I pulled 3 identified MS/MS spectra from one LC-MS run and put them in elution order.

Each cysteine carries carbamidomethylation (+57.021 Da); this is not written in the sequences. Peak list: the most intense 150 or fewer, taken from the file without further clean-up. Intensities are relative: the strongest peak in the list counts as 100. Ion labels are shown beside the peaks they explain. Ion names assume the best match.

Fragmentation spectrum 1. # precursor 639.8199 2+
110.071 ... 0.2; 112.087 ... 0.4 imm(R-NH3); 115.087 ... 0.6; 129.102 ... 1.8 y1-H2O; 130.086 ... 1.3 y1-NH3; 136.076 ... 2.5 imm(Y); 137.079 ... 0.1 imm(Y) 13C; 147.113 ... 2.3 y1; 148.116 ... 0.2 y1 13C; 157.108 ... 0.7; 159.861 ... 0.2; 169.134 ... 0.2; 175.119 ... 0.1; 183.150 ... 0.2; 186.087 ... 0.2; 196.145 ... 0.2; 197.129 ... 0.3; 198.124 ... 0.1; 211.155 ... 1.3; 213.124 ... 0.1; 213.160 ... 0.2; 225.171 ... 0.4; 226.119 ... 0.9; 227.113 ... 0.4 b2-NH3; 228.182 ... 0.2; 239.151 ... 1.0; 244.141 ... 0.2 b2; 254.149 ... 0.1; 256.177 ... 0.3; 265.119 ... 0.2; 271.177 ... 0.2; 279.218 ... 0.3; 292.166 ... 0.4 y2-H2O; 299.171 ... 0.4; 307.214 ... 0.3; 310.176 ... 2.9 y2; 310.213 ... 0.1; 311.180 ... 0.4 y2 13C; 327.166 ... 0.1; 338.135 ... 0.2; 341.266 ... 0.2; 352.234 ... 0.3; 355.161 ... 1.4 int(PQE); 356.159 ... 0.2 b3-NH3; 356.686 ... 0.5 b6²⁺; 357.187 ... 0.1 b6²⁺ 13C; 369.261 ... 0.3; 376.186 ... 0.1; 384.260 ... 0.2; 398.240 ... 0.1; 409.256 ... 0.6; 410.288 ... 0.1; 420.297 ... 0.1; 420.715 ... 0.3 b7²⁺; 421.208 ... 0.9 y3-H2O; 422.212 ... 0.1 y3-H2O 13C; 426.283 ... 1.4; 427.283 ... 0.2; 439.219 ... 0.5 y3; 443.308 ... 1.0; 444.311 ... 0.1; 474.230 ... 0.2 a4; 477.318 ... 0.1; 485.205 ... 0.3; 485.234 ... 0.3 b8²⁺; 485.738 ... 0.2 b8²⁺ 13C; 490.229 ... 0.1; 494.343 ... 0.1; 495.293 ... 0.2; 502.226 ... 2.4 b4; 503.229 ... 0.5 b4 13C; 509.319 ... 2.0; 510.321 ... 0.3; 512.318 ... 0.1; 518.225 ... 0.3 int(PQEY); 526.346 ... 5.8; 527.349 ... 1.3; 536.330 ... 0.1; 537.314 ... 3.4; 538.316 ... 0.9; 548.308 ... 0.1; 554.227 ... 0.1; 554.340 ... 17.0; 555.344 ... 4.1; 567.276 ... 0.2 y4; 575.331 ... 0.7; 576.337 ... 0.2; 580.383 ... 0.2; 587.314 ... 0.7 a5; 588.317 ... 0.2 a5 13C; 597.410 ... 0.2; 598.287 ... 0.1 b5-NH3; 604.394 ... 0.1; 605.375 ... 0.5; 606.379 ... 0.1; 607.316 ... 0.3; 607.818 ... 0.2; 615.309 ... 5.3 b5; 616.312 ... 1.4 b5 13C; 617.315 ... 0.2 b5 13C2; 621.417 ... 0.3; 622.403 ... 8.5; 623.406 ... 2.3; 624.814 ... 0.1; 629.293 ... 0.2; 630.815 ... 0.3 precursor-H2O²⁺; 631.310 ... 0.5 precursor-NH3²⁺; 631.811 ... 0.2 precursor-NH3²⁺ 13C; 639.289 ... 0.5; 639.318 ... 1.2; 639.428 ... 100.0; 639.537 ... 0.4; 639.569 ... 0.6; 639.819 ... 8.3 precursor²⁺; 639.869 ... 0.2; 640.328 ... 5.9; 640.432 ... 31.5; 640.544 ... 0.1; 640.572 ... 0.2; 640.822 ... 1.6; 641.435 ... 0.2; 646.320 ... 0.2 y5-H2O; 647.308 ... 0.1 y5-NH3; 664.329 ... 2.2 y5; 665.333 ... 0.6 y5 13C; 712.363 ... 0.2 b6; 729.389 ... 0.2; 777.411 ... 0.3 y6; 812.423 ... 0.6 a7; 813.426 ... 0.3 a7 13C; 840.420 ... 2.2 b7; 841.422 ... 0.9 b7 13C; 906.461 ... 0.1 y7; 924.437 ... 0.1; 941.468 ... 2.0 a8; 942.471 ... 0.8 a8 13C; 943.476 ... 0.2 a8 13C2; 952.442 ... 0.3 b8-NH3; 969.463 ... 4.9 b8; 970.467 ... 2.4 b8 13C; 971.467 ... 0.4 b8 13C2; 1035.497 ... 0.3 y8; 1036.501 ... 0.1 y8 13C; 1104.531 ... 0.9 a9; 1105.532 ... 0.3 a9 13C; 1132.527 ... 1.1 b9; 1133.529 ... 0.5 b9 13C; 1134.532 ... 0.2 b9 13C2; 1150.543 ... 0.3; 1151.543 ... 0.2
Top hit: SREEIPQEYK (very high)

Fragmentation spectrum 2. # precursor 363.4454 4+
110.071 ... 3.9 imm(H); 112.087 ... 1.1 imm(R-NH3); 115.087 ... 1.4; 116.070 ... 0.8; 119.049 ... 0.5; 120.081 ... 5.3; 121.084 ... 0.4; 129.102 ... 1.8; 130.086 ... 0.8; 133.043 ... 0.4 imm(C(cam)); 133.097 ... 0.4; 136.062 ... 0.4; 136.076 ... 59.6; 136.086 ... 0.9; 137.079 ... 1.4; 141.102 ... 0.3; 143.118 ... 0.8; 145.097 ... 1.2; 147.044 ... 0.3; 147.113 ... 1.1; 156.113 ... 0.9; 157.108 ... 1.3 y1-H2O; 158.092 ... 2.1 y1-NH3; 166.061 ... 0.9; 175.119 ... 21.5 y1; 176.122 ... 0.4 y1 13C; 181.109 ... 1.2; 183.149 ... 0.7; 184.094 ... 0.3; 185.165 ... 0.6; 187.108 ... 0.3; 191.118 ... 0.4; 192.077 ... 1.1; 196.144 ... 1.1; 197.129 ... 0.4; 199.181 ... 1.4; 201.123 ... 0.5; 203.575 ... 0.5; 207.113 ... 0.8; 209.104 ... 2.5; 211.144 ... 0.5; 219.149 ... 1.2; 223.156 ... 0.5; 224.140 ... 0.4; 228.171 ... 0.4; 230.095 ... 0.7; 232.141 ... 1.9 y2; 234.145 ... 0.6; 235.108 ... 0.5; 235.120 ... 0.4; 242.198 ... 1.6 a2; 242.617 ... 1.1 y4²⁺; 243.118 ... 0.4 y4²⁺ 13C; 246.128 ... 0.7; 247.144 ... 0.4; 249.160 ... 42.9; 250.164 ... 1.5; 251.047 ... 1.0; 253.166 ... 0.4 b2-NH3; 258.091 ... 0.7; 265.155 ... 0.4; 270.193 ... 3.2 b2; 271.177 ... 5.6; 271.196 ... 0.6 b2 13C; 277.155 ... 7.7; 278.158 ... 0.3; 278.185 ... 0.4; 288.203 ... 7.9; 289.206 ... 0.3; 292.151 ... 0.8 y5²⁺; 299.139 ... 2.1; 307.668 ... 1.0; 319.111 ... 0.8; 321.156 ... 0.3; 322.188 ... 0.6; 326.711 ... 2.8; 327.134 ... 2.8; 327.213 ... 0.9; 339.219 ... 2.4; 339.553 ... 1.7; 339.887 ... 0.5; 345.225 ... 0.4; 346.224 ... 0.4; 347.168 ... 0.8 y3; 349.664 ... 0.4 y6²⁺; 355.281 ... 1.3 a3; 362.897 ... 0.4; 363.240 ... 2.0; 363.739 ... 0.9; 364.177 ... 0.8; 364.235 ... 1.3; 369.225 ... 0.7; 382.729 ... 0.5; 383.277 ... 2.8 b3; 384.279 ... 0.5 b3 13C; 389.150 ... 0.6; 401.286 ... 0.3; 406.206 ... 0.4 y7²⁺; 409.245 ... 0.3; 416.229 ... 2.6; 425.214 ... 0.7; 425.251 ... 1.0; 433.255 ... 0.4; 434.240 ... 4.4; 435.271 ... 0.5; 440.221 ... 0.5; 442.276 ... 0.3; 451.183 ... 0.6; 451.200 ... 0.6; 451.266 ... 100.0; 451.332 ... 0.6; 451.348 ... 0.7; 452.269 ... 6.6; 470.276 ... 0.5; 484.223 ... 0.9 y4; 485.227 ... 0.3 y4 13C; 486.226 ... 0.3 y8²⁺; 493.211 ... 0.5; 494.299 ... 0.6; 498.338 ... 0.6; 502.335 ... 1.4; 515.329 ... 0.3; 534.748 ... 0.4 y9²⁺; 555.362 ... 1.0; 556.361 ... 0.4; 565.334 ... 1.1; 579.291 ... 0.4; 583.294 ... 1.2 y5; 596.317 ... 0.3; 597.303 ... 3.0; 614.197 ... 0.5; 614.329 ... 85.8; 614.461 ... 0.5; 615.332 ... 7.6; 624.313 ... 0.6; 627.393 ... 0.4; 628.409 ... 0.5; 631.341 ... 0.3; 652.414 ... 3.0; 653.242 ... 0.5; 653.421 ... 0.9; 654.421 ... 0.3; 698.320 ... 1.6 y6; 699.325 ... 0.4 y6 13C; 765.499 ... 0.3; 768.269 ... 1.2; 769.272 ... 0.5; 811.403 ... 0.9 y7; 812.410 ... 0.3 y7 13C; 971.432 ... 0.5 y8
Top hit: RIIPCLDVHDGR (high)

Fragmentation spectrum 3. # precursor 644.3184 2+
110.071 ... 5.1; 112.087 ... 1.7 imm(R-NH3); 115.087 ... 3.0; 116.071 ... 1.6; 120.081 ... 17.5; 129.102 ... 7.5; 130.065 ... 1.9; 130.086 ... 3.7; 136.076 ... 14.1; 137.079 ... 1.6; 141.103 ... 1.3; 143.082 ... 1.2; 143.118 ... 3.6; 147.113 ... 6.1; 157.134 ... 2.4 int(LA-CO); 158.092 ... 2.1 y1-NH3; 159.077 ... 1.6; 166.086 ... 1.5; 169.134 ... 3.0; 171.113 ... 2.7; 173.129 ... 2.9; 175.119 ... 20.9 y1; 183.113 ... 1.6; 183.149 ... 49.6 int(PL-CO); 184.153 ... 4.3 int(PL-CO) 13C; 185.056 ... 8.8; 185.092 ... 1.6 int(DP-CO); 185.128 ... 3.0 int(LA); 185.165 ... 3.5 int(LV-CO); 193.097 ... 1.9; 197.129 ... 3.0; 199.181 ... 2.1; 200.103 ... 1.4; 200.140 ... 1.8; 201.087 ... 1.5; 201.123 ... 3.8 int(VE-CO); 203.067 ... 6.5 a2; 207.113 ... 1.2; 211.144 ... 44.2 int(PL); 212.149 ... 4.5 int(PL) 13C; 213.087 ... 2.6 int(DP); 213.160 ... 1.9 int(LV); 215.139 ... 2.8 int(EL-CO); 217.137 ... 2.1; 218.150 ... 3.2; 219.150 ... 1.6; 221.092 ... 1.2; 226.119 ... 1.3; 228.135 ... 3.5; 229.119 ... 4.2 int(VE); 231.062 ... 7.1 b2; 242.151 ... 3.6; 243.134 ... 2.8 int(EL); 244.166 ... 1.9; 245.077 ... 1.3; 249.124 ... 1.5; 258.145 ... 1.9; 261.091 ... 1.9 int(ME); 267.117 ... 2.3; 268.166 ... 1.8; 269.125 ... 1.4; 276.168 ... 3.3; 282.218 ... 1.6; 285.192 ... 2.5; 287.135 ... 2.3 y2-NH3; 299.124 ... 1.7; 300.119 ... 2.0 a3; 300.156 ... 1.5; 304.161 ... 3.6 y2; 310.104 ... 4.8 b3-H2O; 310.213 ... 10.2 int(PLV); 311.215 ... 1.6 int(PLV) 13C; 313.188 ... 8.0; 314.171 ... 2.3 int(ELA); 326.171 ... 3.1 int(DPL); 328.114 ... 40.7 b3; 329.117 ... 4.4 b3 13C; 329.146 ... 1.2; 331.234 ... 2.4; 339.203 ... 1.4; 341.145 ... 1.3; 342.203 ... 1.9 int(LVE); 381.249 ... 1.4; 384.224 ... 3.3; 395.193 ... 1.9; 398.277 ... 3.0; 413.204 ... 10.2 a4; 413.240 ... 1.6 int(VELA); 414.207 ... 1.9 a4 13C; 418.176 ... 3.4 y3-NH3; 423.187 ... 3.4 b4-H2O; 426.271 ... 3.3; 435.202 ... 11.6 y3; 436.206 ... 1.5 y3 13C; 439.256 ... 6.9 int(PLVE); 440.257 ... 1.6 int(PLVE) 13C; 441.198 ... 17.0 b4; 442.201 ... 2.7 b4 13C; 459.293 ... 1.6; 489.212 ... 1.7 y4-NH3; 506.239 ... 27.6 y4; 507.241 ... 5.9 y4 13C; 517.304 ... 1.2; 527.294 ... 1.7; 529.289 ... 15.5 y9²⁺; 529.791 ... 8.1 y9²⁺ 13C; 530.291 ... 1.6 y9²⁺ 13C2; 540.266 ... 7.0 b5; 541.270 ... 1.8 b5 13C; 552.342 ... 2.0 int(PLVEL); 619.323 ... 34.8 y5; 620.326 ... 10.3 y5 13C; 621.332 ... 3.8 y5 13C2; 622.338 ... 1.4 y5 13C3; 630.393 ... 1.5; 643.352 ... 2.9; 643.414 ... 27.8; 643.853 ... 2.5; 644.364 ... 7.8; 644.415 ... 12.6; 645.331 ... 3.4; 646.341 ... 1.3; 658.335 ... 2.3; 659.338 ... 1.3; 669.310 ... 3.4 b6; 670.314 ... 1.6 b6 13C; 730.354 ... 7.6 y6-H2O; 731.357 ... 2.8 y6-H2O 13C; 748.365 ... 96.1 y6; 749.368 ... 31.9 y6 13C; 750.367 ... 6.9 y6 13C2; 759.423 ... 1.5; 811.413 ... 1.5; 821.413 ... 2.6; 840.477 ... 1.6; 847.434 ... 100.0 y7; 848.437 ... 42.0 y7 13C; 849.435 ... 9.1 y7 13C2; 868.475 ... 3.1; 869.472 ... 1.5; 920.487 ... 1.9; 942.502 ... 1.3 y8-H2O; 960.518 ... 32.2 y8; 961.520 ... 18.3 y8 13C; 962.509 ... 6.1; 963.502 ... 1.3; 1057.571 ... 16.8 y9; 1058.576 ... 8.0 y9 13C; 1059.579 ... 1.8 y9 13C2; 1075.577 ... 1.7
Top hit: DDPLVELAMER (very high)

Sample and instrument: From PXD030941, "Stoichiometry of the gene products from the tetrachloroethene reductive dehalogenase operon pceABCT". Taxon: Dehalobacter restrictus. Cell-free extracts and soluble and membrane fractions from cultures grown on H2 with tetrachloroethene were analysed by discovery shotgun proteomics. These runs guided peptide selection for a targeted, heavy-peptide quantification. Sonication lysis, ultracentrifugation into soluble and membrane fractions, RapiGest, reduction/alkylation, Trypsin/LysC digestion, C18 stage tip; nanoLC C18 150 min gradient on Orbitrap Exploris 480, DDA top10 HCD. Proteolytic enzyme: trypsin. Instrument: Orbitrap Exploris 480, HCD.